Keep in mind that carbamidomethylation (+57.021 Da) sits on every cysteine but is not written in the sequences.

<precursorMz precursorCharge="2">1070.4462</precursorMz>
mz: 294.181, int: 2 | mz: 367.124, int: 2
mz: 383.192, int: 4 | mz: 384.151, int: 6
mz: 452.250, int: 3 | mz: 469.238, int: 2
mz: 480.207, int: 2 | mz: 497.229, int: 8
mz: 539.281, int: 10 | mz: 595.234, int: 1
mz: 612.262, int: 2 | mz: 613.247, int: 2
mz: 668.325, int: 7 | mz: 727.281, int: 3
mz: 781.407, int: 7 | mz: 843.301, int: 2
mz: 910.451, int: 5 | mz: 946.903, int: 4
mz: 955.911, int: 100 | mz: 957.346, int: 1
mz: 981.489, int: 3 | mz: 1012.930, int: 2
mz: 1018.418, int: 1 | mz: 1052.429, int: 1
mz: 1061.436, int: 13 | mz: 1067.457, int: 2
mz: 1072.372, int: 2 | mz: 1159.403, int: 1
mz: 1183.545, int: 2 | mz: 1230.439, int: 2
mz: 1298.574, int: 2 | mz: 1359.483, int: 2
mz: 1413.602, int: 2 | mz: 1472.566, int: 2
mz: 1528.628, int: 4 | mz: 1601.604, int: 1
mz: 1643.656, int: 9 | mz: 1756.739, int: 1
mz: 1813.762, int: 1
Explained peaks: [(294.181, "y2 +FK"), (452.250, "y4 +GT"), (539.281, "y5 +S"), (668.325, "y6 +E"), (781.407, "y7 +L"), (910.451, "y8 +E"), (981.489, "y9 +A"), (1183.545, "y11 +DS"), (1298.574, "y12 +D"), (1413.602, "y13 +D"), (1528.628, "y14 +D"), (1643.656, "y15 +D"), (1756.739, "y16 +L"), (1813.762, "y17 +G"), (955.911, "y18^2+ +P"), (1012.930, "y19^2+ +N"), (384.151, "b4"), (612.262, "b6 +LD"), (957.346, "b9 +DDD"), (1072.372, "b10 +D"), (1159.403, "b11 +S"), (1230.439, "b12 +A"), (1359.483, "b13 +E"), (1472.566, "b14 +L"), (1601.604, "b15 +E"), (946.903, "y18-H2O^2+"), (367.124, "b4-NH3"), (480.207, "b5-NH3"), (595.234, "b6-NH3"), (1061.436, "precursor-H2O^2+"), (383.192, "int. PGLD"), (613.247, "int. PGLDDD")]
First choice: DNPGLDDDDDSAELESGTFK, probability 0.99
Formula: C87H130N22O41 | Error: +0.7 ppm | Matched intensity: 91% | Cleavages seen: 17 of 19 | Neutral mass: 2138.878 Da | Order not shown by the fragments: G17-T18, F19-K20

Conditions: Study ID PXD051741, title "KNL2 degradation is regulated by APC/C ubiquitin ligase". The biological material was derived from Arabidopsis thaliana. The sample: extract: IgG bead affinity purification, in-gel tryptic digest. Digestion of the proteins employed trypsin. Measured on maXis.